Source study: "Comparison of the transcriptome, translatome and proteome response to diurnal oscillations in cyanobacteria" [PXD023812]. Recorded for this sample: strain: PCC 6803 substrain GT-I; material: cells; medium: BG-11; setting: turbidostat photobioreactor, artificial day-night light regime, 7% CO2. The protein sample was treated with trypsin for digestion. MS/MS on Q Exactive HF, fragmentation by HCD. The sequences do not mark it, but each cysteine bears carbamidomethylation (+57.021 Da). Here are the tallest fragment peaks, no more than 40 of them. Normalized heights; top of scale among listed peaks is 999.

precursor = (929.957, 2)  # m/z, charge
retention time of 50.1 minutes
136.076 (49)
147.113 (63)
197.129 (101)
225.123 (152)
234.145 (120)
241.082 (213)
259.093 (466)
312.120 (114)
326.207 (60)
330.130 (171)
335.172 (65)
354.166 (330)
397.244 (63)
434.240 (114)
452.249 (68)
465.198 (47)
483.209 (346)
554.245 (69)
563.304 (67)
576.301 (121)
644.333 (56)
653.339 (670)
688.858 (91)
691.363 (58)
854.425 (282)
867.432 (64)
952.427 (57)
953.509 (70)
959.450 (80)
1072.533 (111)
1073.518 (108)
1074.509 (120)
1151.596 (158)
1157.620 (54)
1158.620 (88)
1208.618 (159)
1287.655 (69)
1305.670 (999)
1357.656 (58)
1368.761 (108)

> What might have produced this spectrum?
[-17.0265]-QLEEAPGPTVYQSEISK (confidence 99%)

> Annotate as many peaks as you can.
147.113 = y_1, 234.145 = y_2, 563.304 = y_5, 691.363 = y_6, 854.425 = y_7, 1151.596 = y_10, 576.301 = y_10 2+, 1208.618 = y_11, 1305.670 = y_12, 653.339 = y_12 2+, 688.858 = y_13 2+, 225.123 = b_2, 354.166 = b_3, 483.209 = b_4, 554.245 = b_5, 1287.655 = y_12-H2O, 644.333 = y_12-H2O 2+, 465.198 = b_4-H2O, 197.129 = a_2, 241.082 = int(EE-H2O), 259.093 = int(EE), 312.120 = int(EEA-H2O), 330.130 = int(EEA), 452.249 = int(PGPTV), 136.076 = Imm-Y

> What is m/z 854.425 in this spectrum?
Assignment for m/z 854.425: y_7, i.e. the last 7 residues (YQSEISK), charge 1+.

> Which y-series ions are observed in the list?
y1, y2, y5, y6, y7, y10, y11, y12 and y13.